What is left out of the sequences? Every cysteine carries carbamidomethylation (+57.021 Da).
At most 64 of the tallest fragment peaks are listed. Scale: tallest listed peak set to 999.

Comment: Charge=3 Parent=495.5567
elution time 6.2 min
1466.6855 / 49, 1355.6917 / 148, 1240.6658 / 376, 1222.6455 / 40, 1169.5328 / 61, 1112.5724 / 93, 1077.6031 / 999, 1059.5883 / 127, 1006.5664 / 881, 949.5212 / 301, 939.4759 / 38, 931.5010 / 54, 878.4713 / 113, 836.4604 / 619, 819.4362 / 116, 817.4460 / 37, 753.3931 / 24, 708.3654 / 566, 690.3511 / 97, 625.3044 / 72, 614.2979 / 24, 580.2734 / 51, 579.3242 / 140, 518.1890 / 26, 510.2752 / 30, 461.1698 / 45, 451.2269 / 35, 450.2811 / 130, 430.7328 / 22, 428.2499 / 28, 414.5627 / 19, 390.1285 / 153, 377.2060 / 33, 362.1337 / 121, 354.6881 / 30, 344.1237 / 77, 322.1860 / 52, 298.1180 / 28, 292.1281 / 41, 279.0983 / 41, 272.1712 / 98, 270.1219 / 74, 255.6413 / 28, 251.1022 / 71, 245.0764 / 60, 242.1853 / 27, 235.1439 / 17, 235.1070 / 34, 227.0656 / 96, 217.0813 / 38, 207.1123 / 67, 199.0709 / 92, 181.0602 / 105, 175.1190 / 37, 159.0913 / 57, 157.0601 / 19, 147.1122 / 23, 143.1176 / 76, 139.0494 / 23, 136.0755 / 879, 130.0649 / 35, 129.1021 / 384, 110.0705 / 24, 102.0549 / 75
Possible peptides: {"EWDDWKDTHPR": 0.90}
Formula: C66H89N19O21; Calculated mass: 1483.6480 Da; Explained intensity: 7%; Backbone bonds with an ion: 7 of 10; Neutral mass: 1483.648 Da; Order taken from the database: E1-W2, T8-H9
Assigned peaks:
1466.6855 / 49 = unassigned, 1355.6917 / 148 = unassigned, 1240.6658 / 376 = unassigned, 1222.6455 / 40 = unassigned, 1169.5328 / 61 = y9+, 1112.5724 / 93 = unassigned, 1077.6031 / 999 = unassigned, 1059.5883 / 127 = unassigned, 1006.5664 / 881 = unassigned, 949.5212 / 301 = unassigned, 939.4759 / 38 = y7+, 931.5010 / 54 = unassigned, 878.4713 / 113 = unassigned, 836.4604 / 619 = unassigned, 819.4362 / 116 = unassigned, 817.4460 / 37 = unassigned, 753.3931 / 24 = y6+, 708.3654 / 566 = unassigned, 690.3511 / 97 = unassigned, 625.3044 / 72 = y5+, 614.2979 / 24 = unassigned, 580.2734 / 51 = unassigned, 579.3242 / 140 = unassigned, 518.1890 / 26 = unassigned, 510.2752 / 30 = y4+, 461.1698 / 45 = unassigned, 451.2269 / 35 = unassigned, 450.2811 / 130 = unassigned, 430.7328 / 22 = unassigned, 428.2499 / 28 = unassigned, 414.5627 / 19 = unassigned, 390.1285 / 153 = unassigned, 377.2060 / 33 = y6++, 362.1337 / 121 = unassigned, 354.6881 / 30 = unassigned, 344.1237 / 77 = unassigned, 322.1860 / 52 = unassigned, 298.1180 / 28 = b2-H2O+, 292.1281 / 41 = unassigned, 279.0983 / 41 = unassigned, 272.1712 / 98 = y2+, 270.1219 / 74 = unassigned, 255.6413 / 28 = y4++, 251.1022 / 71 = unassigned, 245.0764 / 60 = unassigned, 242.1853 / 27 = unassigned, 235.1439 / 17 = unassigned, 235.1070 / 34 = unassigned, 227.0656 / 96 = unassigned, 217.0813 / 38 = unassigned, 207.1123 / 67 = unassigned, 199.0709 / 92 = unassigned, 181.0602 / 105 = unassigned, 175.1190 / 37 = y1+, 159.0913 / 57 = W immonium, 157.0601 / 19 = unassigned, 147.1122 / 23 = unassigned, 143.1176 / 76 = unassigned, 139.0494 / 23 = unassigned, 136.0755 / 879 = unassigned, 130.0649 / 35 = unassigned, 129.1021 / 384 = unassigned, 110.0705 / 24 = H immonium, 102.0549 / 75 = a1+

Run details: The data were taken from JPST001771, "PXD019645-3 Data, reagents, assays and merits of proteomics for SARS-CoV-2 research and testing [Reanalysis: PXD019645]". Sample details: material: cells. Digestion: trypsin. Data were collected on Orbitrap Fusion Lumos.